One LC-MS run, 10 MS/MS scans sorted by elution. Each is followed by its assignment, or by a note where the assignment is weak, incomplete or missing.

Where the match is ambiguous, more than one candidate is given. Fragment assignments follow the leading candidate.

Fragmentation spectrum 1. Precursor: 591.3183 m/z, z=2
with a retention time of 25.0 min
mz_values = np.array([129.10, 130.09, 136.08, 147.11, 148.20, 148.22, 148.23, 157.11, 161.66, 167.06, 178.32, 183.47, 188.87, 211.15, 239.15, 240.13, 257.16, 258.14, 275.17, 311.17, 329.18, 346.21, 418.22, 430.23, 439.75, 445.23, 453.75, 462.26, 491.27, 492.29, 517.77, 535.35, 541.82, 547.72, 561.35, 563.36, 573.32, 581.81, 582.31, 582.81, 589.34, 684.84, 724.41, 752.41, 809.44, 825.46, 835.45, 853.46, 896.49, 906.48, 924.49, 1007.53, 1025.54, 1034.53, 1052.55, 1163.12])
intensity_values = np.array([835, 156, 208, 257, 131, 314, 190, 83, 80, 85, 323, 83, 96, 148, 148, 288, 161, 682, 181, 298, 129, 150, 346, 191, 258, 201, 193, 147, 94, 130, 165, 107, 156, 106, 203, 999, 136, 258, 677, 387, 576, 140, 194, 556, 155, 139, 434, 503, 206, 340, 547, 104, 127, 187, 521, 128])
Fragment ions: 129.10 y1-H2O; 130.09 y1-NH3; 136.08 imm. Y; 147.11 y1; 239.15 b2-NH3; 240.13 y2-H2O; 258.14 y2; 311.17 y3-H2O; 329.18 y3; 418.22 b7-H2O²⁺; 430.23 y4; 453.75 b8-H2O²⁺; 561.35 a5; 582.31 precursor-H2O²⁺; 582.81 precursor-NH3²⁺; 589.34 b5; 724.41 a6; 752.41 b6; 825.46 a7; 835.45 b7-H2O; 853.46 b7; 896.49 a8; 906.48 b8-H2O; 924.49 b8; 1007.53 y9-H2O; 1025.54 y9
Best match: RVAYVYTAQ[Ammonia-loss]K
Confidence in the match: favoured
Not ruled out: none found

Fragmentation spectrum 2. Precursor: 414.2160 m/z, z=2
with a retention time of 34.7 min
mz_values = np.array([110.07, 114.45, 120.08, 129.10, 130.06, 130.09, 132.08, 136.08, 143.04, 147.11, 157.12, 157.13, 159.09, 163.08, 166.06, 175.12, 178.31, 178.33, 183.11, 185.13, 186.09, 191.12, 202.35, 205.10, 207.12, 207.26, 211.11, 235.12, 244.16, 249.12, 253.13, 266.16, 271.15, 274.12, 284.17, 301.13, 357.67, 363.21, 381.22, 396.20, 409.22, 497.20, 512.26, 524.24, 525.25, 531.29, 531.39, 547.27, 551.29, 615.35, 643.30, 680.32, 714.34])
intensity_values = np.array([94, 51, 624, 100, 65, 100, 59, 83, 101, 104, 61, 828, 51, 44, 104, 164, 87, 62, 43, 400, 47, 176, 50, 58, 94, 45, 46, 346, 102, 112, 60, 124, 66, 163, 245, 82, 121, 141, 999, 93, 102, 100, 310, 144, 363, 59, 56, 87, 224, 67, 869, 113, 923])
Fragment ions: 110.07 imm. H; 129.10 y1-H2O; 130.09 y1-NH3; 147.11 y1; 157.13 a2; 185.13 b2; 207.12 PH-CO internal; 235.12 PH internal; 266.16 y2-H2O; 284.17 y2; 357.67 y6²⁺; 363.21 y3-H2O; 381.22 y3; 497.20 MMPH internal; 512.26 y4; 643.30 y5; 714.34 y6
Best match: LAMMPHK
Confidence in the match: secure
Not ruled out: none found
Explained intensity: 60%
Bonds covered: 6 of 6
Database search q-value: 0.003
Order not shown by the fragments: none

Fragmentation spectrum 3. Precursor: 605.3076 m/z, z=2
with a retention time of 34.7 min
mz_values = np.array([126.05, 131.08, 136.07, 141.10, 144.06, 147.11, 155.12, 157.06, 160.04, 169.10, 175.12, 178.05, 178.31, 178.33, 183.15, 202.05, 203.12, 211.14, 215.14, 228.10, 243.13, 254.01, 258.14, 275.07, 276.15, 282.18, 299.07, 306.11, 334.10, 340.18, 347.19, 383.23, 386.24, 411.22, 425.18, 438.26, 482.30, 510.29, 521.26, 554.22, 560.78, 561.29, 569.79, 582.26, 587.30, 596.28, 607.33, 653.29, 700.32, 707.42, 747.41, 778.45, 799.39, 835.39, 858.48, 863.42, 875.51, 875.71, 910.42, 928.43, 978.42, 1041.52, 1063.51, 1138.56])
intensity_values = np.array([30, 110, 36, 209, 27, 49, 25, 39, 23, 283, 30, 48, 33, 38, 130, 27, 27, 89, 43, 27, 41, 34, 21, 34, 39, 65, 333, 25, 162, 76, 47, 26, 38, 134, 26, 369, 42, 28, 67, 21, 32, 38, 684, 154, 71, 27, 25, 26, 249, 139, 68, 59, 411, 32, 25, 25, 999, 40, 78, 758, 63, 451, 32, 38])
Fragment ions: 141.10 a2; 147.11 y1; 169.10 b2; 183.15 PI-CO internal; 211.14 PI internal; 215.14 IE-CO internal; 243.13 IE internal; 258.14 y2-H2O; 276.15 y2; 282.18 b3; 340.18 PIE internal; 347.19 y3; 383.23 a4; 411.22 b4; 482.30 a5; 510.29 b5; 521.26 y11²⁺; 560.78 y12-H2O²⁺; 569.79 y12²⁺; 700.32 y8; 799.39 y9; 863.42 b10; 910.42 y10-H2O; 928.43 y10; 1041.52 y11; 1063.51 b12; 1138.56 y12
Best match: APIEVN[Ammonia-loss]GGAAAEK
Confidence in the match: favoured
Not ruled out: none found

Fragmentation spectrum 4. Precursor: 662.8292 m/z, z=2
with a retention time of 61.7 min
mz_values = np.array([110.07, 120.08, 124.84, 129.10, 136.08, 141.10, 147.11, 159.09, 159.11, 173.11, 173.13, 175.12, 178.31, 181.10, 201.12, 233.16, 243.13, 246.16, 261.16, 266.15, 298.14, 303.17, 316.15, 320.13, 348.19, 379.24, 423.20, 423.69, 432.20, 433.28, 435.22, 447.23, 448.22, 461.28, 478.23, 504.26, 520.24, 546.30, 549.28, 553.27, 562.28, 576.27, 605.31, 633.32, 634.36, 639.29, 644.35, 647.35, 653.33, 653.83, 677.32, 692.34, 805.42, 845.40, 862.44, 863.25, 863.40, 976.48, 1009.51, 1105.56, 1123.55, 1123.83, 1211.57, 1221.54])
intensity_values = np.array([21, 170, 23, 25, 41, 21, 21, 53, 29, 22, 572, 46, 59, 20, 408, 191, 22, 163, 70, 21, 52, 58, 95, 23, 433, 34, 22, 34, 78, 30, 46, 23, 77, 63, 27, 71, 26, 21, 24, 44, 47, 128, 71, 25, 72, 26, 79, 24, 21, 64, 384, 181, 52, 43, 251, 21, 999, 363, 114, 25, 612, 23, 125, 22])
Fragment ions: 110.07 imm. H; 120.08 imm. F; 129.10 y1-H2O; 147.11 y1; 173.13 a2; 201.12 b2; 298.14 b3-H2O; 316.15 b3; 320.13 DFG internal; 447.23 y3; 504.26 y4; 520.24 b5; 605.31 y5; 633.32 b6; 653.83 precursor-H2O²⁺; 692.34 y6; 805.42 y7; 862.44 y8; 1009.51 y9; 1211.57 y11
Best match: LSDFGLSTGFH[Oxidation]K
Confidence in the match: favoured
Not ruled out: none found

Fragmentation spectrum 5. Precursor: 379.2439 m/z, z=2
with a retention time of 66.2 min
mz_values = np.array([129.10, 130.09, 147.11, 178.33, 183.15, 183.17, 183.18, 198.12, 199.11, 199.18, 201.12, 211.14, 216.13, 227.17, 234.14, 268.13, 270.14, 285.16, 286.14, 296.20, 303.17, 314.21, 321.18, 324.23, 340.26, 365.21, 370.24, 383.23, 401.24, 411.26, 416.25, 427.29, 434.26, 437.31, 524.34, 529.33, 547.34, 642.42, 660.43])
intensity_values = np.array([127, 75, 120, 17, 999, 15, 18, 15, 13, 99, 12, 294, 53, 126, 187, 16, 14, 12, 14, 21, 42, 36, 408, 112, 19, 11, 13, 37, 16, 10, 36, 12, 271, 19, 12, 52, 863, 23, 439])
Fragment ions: 129.10 y1-H2O; 130.09 y1-NH3; 147.11 y1; 183.15 a2; 199.18 IL-CO internal; 201.12 LS internal; 211.14 b2; 216.13 y2-H2O; 227.17 IL internal; 234.14 y2; 296.20 LLS-H2O internal; 303.17 y3-H2O; 314.21 LLS internal; 321.18 y3; 324.23 b3; 340.26 ILL internal; 370.24 precursor-H2O²⁺; 401.24 LLSS internal; 416.25 y4-H2O; 427.29 ILLS internal; 434.26 y4; 437.31 b4; 524.34 b5; 529.33 y5-H2O; 547.34 y5; 642.42 y6-H2O; 660.43 y6
Best match: PILLSSK
Confidence in the match: secure
Not ruled out: none found
Explained intensity: 96%
Bonds covered: 6 of 6
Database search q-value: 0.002
Order not shown by the fragments: none

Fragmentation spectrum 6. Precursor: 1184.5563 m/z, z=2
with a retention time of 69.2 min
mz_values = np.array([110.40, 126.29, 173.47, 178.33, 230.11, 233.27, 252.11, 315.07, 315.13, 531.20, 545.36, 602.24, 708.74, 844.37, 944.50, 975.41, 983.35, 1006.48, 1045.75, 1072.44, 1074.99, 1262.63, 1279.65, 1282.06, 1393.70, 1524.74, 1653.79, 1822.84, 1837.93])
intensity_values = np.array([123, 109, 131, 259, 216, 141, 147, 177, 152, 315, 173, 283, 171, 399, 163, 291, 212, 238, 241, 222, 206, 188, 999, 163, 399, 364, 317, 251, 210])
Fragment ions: 230.11 SAA internal; 315.13 NEA internal; 531.20 b5; 602.24 b6; 844.37 b8; 944.50 y10; 975.41 b9; 1072.44 b10-NH3; 1074.99 b21-NH3²⁺; 1262.63 y13-NH3; 1279.65 y13; 1393.70 y14; 1524.74 y15; 1653.79 y16; 1822.84 b17; 1837.93 y18
Best match: DATNEALEMNPTHPTSLANSAAL
Confidence in the match: probable
Not ruled out: none found
Explained intensity: 69%
Bonds covered: 8 of 22
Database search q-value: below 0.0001
Order not shown by the fragments: D1-E5, P11-H13, P14-L17, A18-L23

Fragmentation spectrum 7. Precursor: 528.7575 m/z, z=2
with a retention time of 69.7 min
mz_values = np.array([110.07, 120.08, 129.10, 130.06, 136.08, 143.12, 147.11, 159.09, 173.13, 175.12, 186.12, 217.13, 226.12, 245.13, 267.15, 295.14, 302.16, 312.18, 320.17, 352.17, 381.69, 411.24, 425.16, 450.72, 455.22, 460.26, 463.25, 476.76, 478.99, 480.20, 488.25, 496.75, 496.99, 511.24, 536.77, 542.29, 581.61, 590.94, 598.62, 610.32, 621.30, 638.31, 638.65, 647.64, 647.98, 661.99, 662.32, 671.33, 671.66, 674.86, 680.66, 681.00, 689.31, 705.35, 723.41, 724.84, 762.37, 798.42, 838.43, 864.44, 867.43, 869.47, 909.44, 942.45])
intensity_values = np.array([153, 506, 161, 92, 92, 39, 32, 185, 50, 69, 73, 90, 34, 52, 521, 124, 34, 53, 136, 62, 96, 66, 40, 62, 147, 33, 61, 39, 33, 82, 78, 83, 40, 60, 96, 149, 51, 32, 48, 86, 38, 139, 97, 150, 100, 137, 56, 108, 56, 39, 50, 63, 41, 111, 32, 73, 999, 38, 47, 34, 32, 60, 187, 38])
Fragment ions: 110.07 imm. H; 120.08 imm. F; 136.08 imm. Y; 175.12 y1; 267.15 a2; 295.14 b2; 312.18 y2; 352.17 b3; 381.69 y6²⁺; 411.24 y3; 455.22 y7²⁺; 542.29 y4; 705.35 y5; 762.37 y6; 909.44 y7
Best match: FFGYMVHR
Confidence in the match: secure
Not ruled out: none found
Explained intensity: 50%
Bonds covered: 7 of 7
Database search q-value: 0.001
Order not shown by the fragments: none

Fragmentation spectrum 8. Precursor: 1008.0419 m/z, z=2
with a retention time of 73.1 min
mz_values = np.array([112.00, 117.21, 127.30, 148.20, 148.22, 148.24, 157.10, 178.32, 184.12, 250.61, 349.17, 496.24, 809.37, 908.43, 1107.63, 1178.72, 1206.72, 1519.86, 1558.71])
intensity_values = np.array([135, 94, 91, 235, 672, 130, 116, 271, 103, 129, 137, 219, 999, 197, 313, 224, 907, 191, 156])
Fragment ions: 349.17 y3; 496.24 y4; 809.37 y7; 908.43 y8; 1107.63 b11; 1178.72 a12; 1206.72 b12; 1519.86 b15
Best match: LGRPITDAVLAVPTDFSDK
Confidence in the match: uncertain
Not ruled out: none found

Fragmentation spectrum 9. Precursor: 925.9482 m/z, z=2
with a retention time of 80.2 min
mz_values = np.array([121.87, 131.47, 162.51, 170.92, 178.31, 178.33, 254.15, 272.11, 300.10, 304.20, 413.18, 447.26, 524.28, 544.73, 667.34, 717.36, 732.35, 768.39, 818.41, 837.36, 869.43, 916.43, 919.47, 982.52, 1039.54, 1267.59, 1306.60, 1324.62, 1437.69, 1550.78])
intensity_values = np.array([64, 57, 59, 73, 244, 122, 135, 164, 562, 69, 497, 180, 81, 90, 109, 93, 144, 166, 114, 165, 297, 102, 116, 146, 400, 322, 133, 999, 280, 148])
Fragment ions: 272.11 a2; 300.10 b2; 413.18 b3; 447.26 y5; 667.34 y7; 768.39 y8; 869.43 y9; 916.43 precursor-H2O²⁺; 982.52 y10; 1039.54 y11; 1267.59 y12; 1306.60 y13-H2O; 1324.62 y13; 1437.69 y14; 1550.78 y15
Best match: AC[Nethylmaleimide]LLGC[Nethylmaleimide]GLTTGYGAATK isolated at M+1
Confidence in the match: secure
Not ruled out: none found
Explained intensity: 73%
Bonds covered: 10 of 16
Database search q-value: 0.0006
Order not shown by the fragments: A1-C2, G11-Y12, G13-K17

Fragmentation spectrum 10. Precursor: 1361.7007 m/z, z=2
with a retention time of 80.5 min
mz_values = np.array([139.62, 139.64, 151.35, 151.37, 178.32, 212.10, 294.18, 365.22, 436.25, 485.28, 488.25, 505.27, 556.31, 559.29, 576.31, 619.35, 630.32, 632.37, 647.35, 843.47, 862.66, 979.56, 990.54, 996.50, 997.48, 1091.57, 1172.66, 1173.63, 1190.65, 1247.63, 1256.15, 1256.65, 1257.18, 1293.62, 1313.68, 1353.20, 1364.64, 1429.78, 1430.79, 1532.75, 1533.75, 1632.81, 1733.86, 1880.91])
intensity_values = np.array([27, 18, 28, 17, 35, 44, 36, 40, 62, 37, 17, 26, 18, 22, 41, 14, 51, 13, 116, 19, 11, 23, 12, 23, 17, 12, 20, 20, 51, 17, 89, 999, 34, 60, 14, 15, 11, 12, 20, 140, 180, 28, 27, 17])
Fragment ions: 212.10 b2; 294.18 PPV internal; 365.22 PPVA internal; 436.25 PPVAA internal; 485.28 y5; 488.25 b5-NH3; 505.27 b5; 556.31 y6; 559.29 b6-NH3; 576.31 b6; 619.35 a7; 630.32 b7-NH3; 647.35 b7; 843.47 b9; 990.54 b10; 996.50 y10; 1091.57 b11; 1173.63 b12-NH3; 1190.65 b12; 1247.63 y26-NH3²⁺; 1256.15 y26²⁺; 1293.62 y13; 1353.20 precursor-NH3²⁺; 1364.64 y14; 1429.78 b15; 1430.79 b15 iso1; 1532.75 y16; 1533.75 y16 iso1
Best match: PNPPVAAPVFTVPAAPAEGYGYAPVGGR
Confidence in the match: probable
Not ruled out: none found
Explained intensity: 47%
Bonds covered: 13 of 27
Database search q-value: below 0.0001
Order not shown by the fragments: P1-N2, P3-V5, P8-V9, P13-A14, P16-E18, G19-Y22, P24-R28

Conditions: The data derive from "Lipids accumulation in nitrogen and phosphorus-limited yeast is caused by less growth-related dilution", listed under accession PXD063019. Species listed for the study: Yarrowia lipolytica and Rhodotorula toruloides. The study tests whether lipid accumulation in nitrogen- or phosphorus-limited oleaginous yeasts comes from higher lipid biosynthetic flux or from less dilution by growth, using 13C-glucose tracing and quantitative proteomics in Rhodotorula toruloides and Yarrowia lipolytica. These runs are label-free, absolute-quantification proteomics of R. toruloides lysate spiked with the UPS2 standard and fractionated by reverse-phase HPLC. The sample was digested using trypsin. MS/MS fragmentation: HCD.